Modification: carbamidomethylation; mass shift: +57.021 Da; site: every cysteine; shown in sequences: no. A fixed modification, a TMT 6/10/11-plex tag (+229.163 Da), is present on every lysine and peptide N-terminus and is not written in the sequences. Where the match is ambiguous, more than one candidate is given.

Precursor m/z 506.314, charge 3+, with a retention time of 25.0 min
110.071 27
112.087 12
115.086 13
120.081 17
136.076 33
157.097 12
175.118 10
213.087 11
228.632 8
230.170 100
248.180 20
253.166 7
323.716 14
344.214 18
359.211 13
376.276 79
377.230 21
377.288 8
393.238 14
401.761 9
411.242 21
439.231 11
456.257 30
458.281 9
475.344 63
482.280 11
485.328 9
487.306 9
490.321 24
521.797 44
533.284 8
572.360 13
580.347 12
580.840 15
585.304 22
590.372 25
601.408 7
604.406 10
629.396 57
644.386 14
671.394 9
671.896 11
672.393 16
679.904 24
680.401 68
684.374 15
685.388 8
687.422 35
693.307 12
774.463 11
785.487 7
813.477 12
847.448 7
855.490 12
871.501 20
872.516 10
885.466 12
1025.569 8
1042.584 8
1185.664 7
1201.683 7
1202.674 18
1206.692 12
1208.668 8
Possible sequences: {"FLRPSPN(+0.98)VK": "99%"}
PTMs: deamidation on N7
Molecular formula: C65[13C]8H119N15[15N]2O17
Species: Homo sapiens
Fragment annotation: {"tag ion": 230.170, "y1": 376.276, "y2": 475.344, "b3-17": 629.396, "b7^2": 521.797, "y4": 687.422, "y3": 590.372, "b2": 490.321, "y6": 871.501, "y4^2": 344.214, "imm. F": 120.081, "b3^2": 323.716, "y3-18": 572.360, "imm. R-17": 112.087, "b5-17": 813.477, "y5": 774.463, "b7": 1042.584, "b7-17": 1025.569}

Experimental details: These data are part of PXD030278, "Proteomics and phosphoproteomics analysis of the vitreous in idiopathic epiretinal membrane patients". Derived from Homo sapiens. The sample: material: vitreous humor. The sample was digested using trypsin. For these measurements the instrument was Orbitrap Exploris 480 and fragmentation was done by HCD.